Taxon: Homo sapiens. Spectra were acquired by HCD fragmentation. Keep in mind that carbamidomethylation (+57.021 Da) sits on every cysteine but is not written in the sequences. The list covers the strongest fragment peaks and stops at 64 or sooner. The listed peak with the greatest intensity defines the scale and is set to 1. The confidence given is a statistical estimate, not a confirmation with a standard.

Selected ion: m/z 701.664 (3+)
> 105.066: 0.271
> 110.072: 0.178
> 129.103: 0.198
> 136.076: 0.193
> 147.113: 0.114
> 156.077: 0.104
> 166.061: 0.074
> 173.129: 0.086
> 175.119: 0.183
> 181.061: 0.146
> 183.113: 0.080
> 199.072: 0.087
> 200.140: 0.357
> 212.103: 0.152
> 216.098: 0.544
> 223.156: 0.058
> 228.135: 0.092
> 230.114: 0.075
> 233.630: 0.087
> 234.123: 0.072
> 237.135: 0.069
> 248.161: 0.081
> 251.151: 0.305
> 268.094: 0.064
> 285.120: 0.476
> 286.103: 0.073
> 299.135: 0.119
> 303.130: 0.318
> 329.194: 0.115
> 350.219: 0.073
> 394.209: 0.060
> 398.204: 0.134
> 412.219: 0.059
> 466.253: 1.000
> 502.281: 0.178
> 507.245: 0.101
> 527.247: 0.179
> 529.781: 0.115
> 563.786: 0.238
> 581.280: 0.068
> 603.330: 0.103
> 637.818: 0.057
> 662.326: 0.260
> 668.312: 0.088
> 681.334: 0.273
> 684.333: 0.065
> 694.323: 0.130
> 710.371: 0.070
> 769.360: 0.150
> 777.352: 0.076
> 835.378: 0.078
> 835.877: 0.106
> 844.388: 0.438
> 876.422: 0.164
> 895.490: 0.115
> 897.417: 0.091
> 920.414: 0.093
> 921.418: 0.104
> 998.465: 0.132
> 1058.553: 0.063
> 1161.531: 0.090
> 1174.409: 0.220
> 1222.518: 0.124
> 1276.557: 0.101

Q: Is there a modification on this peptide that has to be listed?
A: No modifications to list.

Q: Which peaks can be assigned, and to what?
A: 156.077 is y1 +H | 466.253 is y4 +PGR | 233.630 is y4^2 | 581.280 is y5 +D | 668.312 is y6 +S | 769.360 is y7 +T | 897.417 is y8 +Q | 998.465 is y9 +T | 1161.531 is y10 +Y | 1276.557 is y11 +D | 844.388 is y15^2 | 216.098 is b2 +SQ | 303.130 is b3 +S | 835.378 is y15-H2O^2 | 835.877 is y15-NH3^2 | 199.072 is b2-NH3 | 285.120 is b3-H2O | 286.103 is b3-NH3 | 398.204 is b4-H2O | 212.103 is internal-PN | 230.114 is internal-TQ | 299.135 is internal-PNS | 412.219 is internal-SLPN | 527.247 is internal-PNSLD | 110.072 is immonium H | 136.076 is immonium Y

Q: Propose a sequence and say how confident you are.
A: SQSLPNSLDYTQTSDPGRH
Certainty: confident, 99%
Also possible: none close

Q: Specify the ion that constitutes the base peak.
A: The signal at m/z 466.253 corresponds to y4, namely the last 4 residues (PGRH), charge 1+.